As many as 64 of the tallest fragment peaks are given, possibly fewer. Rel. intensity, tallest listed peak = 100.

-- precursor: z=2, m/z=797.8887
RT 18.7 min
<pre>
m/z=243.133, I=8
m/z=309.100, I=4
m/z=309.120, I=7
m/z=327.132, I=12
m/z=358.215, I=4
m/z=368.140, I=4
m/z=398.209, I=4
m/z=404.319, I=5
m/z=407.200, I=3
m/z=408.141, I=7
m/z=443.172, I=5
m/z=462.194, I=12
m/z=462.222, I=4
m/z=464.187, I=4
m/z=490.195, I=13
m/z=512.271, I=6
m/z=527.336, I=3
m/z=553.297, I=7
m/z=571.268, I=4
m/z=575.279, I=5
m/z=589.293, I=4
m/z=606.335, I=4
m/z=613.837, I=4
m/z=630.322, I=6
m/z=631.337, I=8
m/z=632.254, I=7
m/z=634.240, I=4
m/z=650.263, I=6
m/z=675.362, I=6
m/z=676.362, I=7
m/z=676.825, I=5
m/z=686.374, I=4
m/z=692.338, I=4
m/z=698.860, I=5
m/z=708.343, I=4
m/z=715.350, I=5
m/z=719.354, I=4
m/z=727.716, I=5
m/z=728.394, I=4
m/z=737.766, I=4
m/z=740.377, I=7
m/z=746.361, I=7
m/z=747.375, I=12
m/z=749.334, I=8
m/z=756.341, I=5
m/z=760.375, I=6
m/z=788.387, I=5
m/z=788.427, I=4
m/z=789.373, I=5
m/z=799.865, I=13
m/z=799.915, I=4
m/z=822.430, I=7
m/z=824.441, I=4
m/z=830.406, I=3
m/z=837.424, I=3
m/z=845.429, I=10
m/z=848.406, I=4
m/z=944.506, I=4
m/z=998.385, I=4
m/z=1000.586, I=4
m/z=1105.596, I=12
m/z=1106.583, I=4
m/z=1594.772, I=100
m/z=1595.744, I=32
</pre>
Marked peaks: {"675.36": "y6", "822.43": "y7", "1105.60": "y10", "553.30": "y10^2", "740.38": "y13^2", "327.13": "b3", "490.20": "b4", "309.12": "b3-H2O", "462.19": "a4", "789.37": "precursor-NH3^2", "1594.77": "precursor"}
Plausible peptides:
1. DPNYPSVFAQEISK (confidence 0.90)
Modified residues: none; Elemental formula: C72H107N17O24; Share of listed intensity explained: 38%; Cleavages seen: 5 of 13; Source protein: Protein phosphatase 2C homolog 7, mitochondrial (PTC7, P38797); Residues: 308-321; Organism: Saccharomyces cerevisiae; Measured neutral mass: 1593.763 Da

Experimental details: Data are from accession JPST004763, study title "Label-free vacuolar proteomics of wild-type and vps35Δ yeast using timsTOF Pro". Organism of origin: Saccharomyces cerevisiae. Vacuoles were isolated from wild-type and vps35 deletion Saccharomyces cerevisiae grown to stationary phase and analysed by label-free proteomics. The aim was to identify retromer cargoes that accumulate in vacuoles when the retromer subunit Vps35 is missing. Isolated vacuoles digested with the iST kit; label-free DDA-PASEF on a timsTOF Pro; searched against UniProt yeast with PEAKS Studio X at 1% FDR. Conditions of this sample: strain: BY4741; material: isolated vacuoles; genotype: wild type; time: stationary phase. The digesting enzyme was trypsin. MS instrument: timsTOF Pro.